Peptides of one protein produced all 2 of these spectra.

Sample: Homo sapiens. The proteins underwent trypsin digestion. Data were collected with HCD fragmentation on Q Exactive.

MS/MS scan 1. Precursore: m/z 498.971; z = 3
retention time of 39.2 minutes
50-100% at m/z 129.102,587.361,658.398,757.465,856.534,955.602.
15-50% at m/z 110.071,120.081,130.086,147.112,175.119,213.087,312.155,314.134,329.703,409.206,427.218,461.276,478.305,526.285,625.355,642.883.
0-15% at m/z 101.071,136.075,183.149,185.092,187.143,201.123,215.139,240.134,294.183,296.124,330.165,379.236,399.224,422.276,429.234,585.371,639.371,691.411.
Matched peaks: y1 = 175.119; a2 = 183.149; internal-PD-CO = 185.092; internal-TI-CO = 187.143; internal-PD = 213.087; internal-TI = 215.139; y5++ = 294.183; internal-PDT-H2O = 296.124; internal-DTI-H2O = 312.155; internal-PDT = 314.134; y6++ = 329.703; internal-DTI = 330.165; y7++ = 379.236; a4 = 399.224; b4-H2O = 409.206; b4 = 427.218; internal-DTIV = 429.234; y13+++ = 461.276; y9++ = 478.305; internal-PDTIV = 526.285; y11++ = 585.371; y5 = 587.361; internal-PDTIVV = 625.355; b6 = 639.371; y12++ = 642.883; y6 = 658.398; y13++ = 691.411; y7 = 757.465; y8 = 856.534; y9 = 955.602
Top hit: IPDTIVVVAGNKLR
P(correct): 0.99

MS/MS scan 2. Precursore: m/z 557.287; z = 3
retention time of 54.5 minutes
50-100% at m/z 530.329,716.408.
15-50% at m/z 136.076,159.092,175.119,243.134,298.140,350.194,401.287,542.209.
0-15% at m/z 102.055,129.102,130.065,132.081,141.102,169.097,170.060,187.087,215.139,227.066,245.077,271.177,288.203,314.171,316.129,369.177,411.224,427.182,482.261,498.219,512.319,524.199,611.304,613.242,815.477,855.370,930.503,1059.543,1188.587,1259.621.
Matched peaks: immonium E = 102.055; internal-AP-CO = 141.102; immonium W = 159.092; internal-AP = 169.097; y1 = 175.119; a2 = 215.139; internal-ED-H2O = 227.066; b2 = 243.134; internal-ED = 245.077; y2-NH3 = 271.177; y2 = 288.203; internal-EAP = 298.140; b3 = 314.171; internal-WE = 316.129; y5-NH3++ = 350.194; internal-EAPA = 369.177; y3 = 401.287; b4 = 411.224; internal-PAEE = 427.182; b5 = 482.261; y4-H2O = 512.319; y4 = 530.329; internal-PAEED = 542.209; b6 = 611.304; y5 = 716.408; y6 = 815.477; b8 = 855.370; y7 = 930.503; y8 = 1059.543; y9 = 1188.587; y10 = 1259.621
Top hit: LEAPAEEDVWEILR
P(correct): 0.99

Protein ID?
Myosin-binding protein C, cardiac-type (MYBPC3, Q14896).

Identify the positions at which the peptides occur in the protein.
LEAPAEEDVWEILR (313-326), IPDTIVVVAGNKLR (655-668).

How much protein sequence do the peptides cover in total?
Together they cover 28 out of 1274 residues (2%).